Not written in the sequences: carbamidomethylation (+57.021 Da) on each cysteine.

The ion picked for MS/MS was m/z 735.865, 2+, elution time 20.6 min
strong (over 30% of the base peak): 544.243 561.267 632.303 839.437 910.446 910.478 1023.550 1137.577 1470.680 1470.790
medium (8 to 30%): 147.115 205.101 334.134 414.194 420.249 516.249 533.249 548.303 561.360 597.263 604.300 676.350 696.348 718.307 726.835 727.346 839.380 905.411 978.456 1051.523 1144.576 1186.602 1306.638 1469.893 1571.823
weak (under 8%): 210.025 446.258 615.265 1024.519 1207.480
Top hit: FGENLAYQQSSVK, 99%
Mods: none
Theoretical neutral mass: 1469.7151 Da
Precursor neutral mass: 1469.715 Da
Labelled peaks: 910.478 (y8) | 839.437 (y7) | 632.303 (b6) | 1137.577 (y10) | 544.243 (b5-NH3) | 561.267 (b5) | 1023.550 (y9) | 676.350 (y6) | 727.346 (p-NH3^2+) | 905.411 (b8-H2O) | 548.303 (y5) | 1306.638 (b12-H2O) | 205.101 (b2) | 420.249 (y4) | 1051.523 (b9) | 726.835 (p-H2O^2+) | 414.194 (int(GENL)) | 147.115 (y1) | 334.134 (b3) | 615.265 (b6-NH3)

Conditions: Sample: Opisthorchis viverrini. Sample conditions: material: 120k extracellular vesicles from adult worm excretory/secretory products; medium: RPMI 1640 with 1% glucose; extract: intravesicular cargo proteins (sonication release); fraction: gel slice 5. The digest was prepared with trypsin. Instrument | TripleTOF 6600.